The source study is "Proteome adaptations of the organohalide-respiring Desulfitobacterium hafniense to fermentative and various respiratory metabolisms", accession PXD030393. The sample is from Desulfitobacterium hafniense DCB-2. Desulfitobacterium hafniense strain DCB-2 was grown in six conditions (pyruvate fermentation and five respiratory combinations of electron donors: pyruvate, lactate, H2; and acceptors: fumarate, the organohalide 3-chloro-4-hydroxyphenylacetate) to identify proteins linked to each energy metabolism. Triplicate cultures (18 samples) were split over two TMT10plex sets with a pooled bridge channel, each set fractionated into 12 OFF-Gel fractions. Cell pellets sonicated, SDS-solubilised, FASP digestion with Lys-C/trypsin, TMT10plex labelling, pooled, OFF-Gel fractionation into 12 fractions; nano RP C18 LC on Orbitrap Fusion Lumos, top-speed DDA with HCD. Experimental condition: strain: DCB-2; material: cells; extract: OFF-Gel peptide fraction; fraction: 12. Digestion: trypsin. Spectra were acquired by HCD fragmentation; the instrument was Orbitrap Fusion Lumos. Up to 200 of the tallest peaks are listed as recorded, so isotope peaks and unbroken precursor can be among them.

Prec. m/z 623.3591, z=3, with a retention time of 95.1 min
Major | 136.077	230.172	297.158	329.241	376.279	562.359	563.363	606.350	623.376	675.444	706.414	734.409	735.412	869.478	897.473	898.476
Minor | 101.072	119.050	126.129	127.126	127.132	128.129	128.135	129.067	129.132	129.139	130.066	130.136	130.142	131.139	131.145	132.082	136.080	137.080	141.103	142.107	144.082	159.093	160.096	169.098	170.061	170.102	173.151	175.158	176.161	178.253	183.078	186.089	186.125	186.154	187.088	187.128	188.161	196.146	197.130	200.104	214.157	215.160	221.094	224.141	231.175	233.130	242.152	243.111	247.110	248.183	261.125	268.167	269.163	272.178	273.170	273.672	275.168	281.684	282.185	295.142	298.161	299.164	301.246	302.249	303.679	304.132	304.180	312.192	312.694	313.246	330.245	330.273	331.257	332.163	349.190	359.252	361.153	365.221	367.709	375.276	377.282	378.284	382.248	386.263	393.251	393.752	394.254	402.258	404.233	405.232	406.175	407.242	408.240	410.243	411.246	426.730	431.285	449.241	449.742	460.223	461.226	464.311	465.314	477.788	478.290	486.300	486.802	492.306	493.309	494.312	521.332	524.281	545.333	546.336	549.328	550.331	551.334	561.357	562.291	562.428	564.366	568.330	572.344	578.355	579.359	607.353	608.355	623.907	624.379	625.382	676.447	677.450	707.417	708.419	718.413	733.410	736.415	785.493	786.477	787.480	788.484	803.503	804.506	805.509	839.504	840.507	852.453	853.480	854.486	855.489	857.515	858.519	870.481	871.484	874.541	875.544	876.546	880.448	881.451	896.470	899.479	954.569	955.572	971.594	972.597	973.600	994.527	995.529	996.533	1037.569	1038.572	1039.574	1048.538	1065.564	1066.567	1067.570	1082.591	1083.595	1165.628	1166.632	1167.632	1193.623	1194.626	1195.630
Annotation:
mz,ion
376.279,y1 +K(tmt)
562.359,y2 +W
281.684,y2++
675.444,y3 +I
803.503,y4 +Q
402.258,y4++
874.541,y5 +A
971.594,y6 +P
486.300,y6++
329.241,b1 +(tmt)-V
492.306,b2 +Y
549.328,b3 +G
606.350,b4 +G
734.409,b5 +Q
897.473,b6 +Y
994.527,b7 +P
1065.564,b8 +A
1193.623,b9 +Q
359.252,y1-NH3
545.333,y2-NH3
273.170,y2-NH3++
785.493,y4-H2O
786.477,y4-NH3
857.515,y5-NH3
954.569,y6-NH3
477.788,y6-NH3++
880.448,b6-NH3
1048.538,b8-NH3
301.246,a1
464.311,a2
521.332,a3
578.355,a4
706.414,a5
869.478,a6
1037.569,a8
1165.628,a9
141.103,int PA-CO
169.098,int PA
186.089,int GQ
200.104,int AQ
214.157,int QI-CO
221.094,int YG
233.130,int YP-CO
242.152,int QI
243.111,int GGQ
261.125,int YP
297.158,int PAQ
332.163,int YPA
406.175,int YGGQ
410.243,int PAQI
460.223,int QYPA
101.072,Q immonium
136.077,Y immonium
159.093,W immonium
230.172,tag ion
126.129,reporter
127.126,reporter
127.132,reporter
128.129,reporter
128.135,reporter
129.132,reporter
129.139,reporter
130.136,reporter
130.142,reporter
131.139,reporter
131.145,reporter
137.080,Y immonium iso1
142.107,int PA-CO iso1
160.096,W immonium iso1
170.102,int PA iso1
215.160,int QI-CO iso1
231.175,tag ion iso1
273.672,y2-NH3++ iso1
282.185,y2++ iso1
298.161,int PAQ iso1
299.164,int PAQ iso2
302.249,a1 iso1
330.245,b1 iso1
377.282,y1 iso1
378.284,y1 iso2
411.246,int PAQI iso1
461.226,int QYPA iso1
465.314,a2 iso1
478.290,y6-NH3++ iso1
493.309,b2 iso1
494.312,b2 iso2
546.336,y2-NH3 iso1
550.331,b3 iso1
551.334,b3 iso2
563.363,y2 iso1
564.366,y2 iso2
579.359,a4 iso1
607.353,b4 iso1
608.355,b4 iso2
676.447,y3 iso1
677.450,y3 iso2
707.417,a5 iso1
708.419,a5 iso2
735.412,b5 iso1
736.415,b5 iso2
787.480,y4-NH3 iso1
788.484,y4-NH3 iso2
804.506,y4 iso1
805.509,y4 iso2
858.519,y5-NH3 iso1
870.481,a6 iso1
871.484,a6 iso2
875.544,y5 iso1
876.546,y5 iso2
881.451,b6-NH3 iso1
898.476,b6 iso1
899.479,b6 iso2
955.572,y6-NH3 iso1
972.597,y6 iso1
973.600,y6 iso2
995.529,b7 iso1
996.533,b7 iso2
1038.572,a8 iso1
1039.574,a8 iso2
1066.567,b8 iso1
1067.570,b8 iso2
1166.632,a9 iso1
1167.632,a9 iso2
1194.626,b9 iso1
1195.630,b9 iso2
Match: (tmt)-VYGGQYPAQIWK(tmt)
Confidence: confident, 99%
Calculated monoisotopic mass: 1867.0398 Da | Cleavages seen: 11 of 11 | Species: Desulfitobacterium hafniense | Observed mass: 1867.055 Da | Order taken from the database: none